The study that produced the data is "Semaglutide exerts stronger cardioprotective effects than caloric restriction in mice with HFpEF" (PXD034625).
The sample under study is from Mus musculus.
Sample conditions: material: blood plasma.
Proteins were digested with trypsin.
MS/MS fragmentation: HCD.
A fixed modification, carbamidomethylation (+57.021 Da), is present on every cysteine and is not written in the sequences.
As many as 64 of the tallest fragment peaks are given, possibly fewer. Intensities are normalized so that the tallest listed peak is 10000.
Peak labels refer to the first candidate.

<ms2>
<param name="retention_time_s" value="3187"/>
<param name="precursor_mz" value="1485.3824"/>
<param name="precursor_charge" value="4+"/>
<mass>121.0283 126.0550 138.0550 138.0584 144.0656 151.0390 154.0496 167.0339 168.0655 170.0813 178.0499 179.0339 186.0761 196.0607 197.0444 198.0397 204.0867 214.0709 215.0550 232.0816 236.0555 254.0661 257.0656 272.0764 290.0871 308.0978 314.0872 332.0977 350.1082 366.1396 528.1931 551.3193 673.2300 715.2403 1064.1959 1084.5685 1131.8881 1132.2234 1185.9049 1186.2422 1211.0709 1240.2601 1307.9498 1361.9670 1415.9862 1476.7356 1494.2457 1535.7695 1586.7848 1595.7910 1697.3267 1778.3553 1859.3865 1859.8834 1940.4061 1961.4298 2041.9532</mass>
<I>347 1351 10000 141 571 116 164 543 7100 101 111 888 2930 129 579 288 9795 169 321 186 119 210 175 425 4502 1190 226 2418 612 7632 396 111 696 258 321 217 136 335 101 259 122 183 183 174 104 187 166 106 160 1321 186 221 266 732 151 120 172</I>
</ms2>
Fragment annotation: -
Candidate: unassigned